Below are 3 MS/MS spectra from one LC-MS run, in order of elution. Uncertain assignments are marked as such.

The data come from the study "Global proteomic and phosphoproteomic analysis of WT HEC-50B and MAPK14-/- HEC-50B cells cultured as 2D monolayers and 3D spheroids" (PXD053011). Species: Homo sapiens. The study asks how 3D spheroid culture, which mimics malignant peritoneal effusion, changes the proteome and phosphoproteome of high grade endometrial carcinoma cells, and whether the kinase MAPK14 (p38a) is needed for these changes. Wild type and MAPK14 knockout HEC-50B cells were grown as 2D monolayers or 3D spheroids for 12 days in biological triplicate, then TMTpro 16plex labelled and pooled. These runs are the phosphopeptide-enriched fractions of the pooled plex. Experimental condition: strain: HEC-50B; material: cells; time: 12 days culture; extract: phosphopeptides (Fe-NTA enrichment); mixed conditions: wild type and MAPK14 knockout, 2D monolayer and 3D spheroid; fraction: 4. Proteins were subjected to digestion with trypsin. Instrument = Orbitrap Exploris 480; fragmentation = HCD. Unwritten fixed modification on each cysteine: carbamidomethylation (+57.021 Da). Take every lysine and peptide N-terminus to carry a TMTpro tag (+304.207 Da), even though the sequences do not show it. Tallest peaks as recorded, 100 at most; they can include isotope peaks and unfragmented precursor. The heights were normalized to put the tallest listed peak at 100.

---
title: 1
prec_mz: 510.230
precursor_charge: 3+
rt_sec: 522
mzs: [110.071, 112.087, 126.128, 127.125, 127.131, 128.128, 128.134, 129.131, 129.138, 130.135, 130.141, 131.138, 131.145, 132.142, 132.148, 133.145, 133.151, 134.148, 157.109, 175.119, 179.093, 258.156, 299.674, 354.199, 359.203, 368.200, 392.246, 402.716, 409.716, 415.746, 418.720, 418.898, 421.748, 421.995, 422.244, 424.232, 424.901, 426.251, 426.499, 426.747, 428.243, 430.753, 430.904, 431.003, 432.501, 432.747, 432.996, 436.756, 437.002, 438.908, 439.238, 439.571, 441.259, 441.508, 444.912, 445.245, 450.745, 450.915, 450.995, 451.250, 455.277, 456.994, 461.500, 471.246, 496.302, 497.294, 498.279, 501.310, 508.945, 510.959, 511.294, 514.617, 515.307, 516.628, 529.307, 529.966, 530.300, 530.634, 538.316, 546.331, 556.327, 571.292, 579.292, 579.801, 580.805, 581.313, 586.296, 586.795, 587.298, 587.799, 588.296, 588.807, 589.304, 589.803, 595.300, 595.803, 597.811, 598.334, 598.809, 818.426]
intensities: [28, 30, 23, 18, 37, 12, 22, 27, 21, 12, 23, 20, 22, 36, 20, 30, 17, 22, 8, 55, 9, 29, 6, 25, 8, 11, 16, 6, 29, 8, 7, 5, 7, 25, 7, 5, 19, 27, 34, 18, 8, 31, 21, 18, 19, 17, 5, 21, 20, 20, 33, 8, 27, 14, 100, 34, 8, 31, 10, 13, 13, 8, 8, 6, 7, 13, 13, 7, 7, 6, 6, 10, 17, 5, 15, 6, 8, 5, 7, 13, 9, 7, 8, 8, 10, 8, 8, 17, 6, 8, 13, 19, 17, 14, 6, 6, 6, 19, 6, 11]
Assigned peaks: y1 +R = 175.119; y4 +PSR = 515.307; y4(2+) = 258.156; b1 +S = 392.246; b2 +H = 529.307; y1-18 = 157.109; y4-18 = 497.294; y4-17 = 498.279; y5-98(2+) = 299.674; b4-98(2+) = 368.200; a2 = 501.310; imm H = 110.071; imm R-17 = 112.087; tag reporter = 126.128; tag reporter = 127.125; tag reporter = 127.131; tag reporter = 128.128; tag reporter = 128.134; tag reporter = 129.131; tag reporter = 129.138; tag reporter = 130.135; tag reporter = 130.141; tag reporter = 131.138; tag reporter = 131.145; tag reporter = 132.142; tag reporter = 132.148; tag reporter = 133.145; tag reporter = 133.151; tag reporter = 134.148
Match: SHS(ph)HT(ph)PSRR
Chance of being right: 98%

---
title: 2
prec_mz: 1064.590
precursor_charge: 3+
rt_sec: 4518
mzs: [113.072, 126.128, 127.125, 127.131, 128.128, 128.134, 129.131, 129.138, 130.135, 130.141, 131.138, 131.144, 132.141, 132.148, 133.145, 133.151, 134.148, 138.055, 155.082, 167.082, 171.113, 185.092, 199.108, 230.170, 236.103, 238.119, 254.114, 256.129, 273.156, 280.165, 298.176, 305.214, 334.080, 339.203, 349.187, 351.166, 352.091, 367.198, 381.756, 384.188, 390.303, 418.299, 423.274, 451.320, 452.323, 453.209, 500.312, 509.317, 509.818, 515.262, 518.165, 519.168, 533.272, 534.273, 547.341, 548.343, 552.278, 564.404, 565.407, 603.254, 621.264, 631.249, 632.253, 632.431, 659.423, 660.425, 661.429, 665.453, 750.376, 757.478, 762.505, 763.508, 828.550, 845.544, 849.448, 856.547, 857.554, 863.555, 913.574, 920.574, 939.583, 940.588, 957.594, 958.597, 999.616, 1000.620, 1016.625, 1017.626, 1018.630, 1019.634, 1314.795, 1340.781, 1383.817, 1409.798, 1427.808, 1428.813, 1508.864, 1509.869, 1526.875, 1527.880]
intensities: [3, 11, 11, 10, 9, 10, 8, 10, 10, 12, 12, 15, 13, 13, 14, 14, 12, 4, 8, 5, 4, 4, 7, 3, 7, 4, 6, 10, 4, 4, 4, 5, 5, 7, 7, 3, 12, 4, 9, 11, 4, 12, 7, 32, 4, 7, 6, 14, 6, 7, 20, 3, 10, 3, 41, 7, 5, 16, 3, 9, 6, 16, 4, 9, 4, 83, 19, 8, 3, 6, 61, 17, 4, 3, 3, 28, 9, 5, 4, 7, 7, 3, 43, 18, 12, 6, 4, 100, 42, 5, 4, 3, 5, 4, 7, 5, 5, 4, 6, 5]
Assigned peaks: y1 +K = 451.320; y2 +L = 564.404; y3 +T = 665.453; y4 +P = 762.505; y4(2+) = 381.756; y5 +T = 863.555; y6 +G = 920.574; y7 +P = 1017.626; y7(2+) = 509.317; y10 +PSI = 1314.795; b1 +I = 418.299; b2 +E = 547.341; b3 +I = 660.425; b4 +P = 757.478; b5 +V = 856.547; b6 +T = 957.594; b10 = 1340.781; b11 +S = 1427.808; b12 +V = 1526.875; y5-18 = 845.544; y5-18(2+) = 423.274; y7-18 = 999.616; y7-18(2+) = 500.312; y11-98 = 1383.817; b6-18 = 939.583; b11-18 = 1409.798; b12-18 = 1508.864; a1 = 390.303; a3 = 632.431; a5 = 828.550; internal PG = 155.082; internal PS-18 = 167.082; internal TP-28 = 171.113; internal PS = 185.092; internal TP = 199.108; internal PTG-18 = 238.119; internal PTG = 256.129; internal PVT-18 = 280.165; internal PVT = 298.176; internal PSS(ph)-18 = 334.080; internal PSS(ph) = 352.091; internal PTGQ = 384.188; cleaved tag = 305.214; tag reporter = 126.128; tag reporter = 127.125; tag reporter = 127.131; tag reporter = 128.128; tag reporter = 128.134; tag reporter = 129.131; tag reporter = 129.138; tag reporter = 130.135; tag reporter = 130.141; tag reporter = 131.138; tag reporter = 131.144; tag reporter = 132.141; tag reporter = 132.148; tag reporter = 133.145; tag reporter = 133.151; tag reporter = 134.148; y1 M+1 = 452.323; y7(2+) M+1 = 509.818; b2 M+1 = 548.343; y2 M+1 = 565.407; b3 M+1 = 661.429; y4 M+1 = 763.508; b5 M+1 = 857.554; b6-18 M+1 = 940.588; b6 M+1 = 958.597; y7-18 M+1 = 1000.620; y7 M+1 = 1018.630; y7 M+2 = 1019.634; b11 M+1 = 1428.813; b12-18 M+1 = 1509.869; b12 M+1 = 1527.880
Match: IEIPVTPTGQSVPSS(ph)PSIPGTPTLK
Chance of being right: 90%
Alternatives: IEIPVTPTGQSVPS(ph)SPSIPGTPTLK (5%)
Same sequence; the site is what is uncertain.

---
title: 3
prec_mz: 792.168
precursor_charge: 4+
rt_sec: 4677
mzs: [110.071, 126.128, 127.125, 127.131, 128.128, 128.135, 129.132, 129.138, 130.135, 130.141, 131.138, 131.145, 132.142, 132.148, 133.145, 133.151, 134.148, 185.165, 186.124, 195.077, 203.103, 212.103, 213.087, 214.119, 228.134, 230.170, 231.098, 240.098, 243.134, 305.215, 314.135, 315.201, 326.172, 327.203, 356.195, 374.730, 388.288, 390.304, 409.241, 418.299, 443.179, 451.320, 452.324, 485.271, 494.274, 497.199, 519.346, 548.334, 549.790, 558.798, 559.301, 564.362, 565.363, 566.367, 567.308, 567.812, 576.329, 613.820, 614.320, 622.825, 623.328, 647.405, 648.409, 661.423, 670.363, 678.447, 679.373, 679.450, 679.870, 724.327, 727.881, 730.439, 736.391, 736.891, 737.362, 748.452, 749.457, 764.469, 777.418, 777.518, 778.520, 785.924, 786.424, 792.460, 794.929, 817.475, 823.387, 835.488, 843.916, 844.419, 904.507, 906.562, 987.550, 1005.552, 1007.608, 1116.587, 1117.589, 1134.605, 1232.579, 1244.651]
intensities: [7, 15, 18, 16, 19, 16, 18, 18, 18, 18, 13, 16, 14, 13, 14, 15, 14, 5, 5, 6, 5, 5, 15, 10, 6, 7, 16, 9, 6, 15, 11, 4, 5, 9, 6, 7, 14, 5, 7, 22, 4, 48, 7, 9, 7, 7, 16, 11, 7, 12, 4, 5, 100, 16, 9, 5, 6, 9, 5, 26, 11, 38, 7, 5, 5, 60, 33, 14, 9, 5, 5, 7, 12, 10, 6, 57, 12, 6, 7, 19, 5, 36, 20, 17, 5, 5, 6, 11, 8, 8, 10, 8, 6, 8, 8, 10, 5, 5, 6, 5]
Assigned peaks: y1 +K = 451.320; y2 +N = 565.363; y3 +L = 678.447; y4 +V = 777.518; y5 +E = 906.562; y6 +T = 1007.608; b1 +L = 418.299; b2 +T = 519.346; b3 +Q = 647.405; b4 +T = 748.452; b5 +S = 835.488; b8 +S(ph)TE = 1232.579; y2-17 = 548.334; y3-17 = 661.423; b4-18 = 730.439; b5-18 = 817.475; b6-98 = 904.507; b7-98 = 1005.552; b8-98 = 1134.605; a1 = 390.304; internal NV-28 = 186.124; internal TE-28 = 203.103; internal TE-18 = 213.087; internal NV = 214.119; internal LN = 228.134; internal TE = 231.098; internal LE = 243.134; internal LNV = 327.203; internal QLN = 356.195; cleaved tag = 305.215; tag reporter = 126.128; tag reporter = 127.125; tag reporter = 127.131; tag reporter = 128.128; tag reporter = 128.135; tag reporter = 129.132; tag reporter = 129.138; tag reporter = 130.135; tag reporter = 130.141; tag reporter = 131.138; tag reporter = 131.145; tag reporter = 132.142; tag reporter = 132.148; tag reporter = 133.145; tag reporter = 133.151; tag reporter = 134.148; y1 M+1 = 452.324; y2 M+1 = 566.367; b3 M+1 = 648.409; y3 M+1 = 679.450; b4 M+1 = 749.457; y4 M+1 = 778.520
Match: LTQTSS(ph)TEQLNVLETETEVLNK
Chance of being right: 65%
Alternatives: LTQTS(ph)STEQLNVLETETEVLNK (20%); LTQTSST(ph)EQLNVLETETEVLNK (15%)
Same sequence; the site is what is uncertain.